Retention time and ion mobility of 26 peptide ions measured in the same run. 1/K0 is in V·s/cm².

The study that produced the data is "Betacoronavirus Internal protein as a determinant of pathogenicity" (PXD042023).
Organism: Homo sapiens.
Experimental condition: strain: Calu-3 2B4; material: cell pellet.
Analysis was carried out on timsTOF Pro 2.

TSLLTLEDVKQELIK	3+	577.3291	44.2	0.814
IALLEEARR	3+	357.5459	23.2	0.726
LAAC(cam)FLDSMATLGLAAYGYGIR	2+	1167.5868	55.6	1.296
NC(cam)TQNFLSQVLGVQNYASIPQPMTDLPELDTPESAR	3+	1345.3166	55.2	1.207
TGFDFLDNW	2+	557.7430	55.0	0.847
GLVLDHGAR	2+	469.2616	13.9	0.846
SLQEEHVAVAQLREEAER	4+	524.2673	27.2	0.837
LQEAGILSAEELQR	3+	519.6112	36.9	0.849
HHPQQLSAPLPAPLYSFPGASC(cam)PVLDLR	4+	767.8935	47.4	0.845
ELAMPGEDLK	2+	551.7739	31.0	0.876
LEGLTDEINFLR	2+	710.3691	57.2	0.977
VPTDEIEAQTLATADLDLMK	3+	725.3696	49.0	1.000
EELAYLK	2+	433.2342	25.0	0.806
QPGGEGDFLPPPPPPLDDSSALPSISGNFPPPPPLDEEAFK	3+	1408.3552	54.2	1.233
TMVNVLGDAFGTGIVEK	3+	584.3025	47.1	0.898
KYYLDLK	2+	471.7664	22.8	0.825
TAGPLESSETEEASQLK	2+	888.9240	28.4	1.071
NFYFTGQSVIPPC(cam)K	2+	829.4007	40.2	1.075
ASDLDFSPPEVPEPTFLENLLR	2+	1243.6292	56.5	1.322
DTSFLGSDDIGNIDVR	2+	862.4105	43.9	1.114
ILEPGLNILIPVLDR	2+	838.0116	54.5	1.085
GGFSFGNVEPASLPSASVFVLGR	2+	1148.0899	52.4	1.275
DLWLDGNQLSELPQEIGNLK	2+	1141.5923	53.4	1.280
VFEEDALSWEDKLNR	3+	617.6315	39.5	0.863
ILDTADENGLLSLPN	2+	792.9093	48.1	1.060
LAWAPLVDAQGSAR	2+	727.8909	40.6	1.014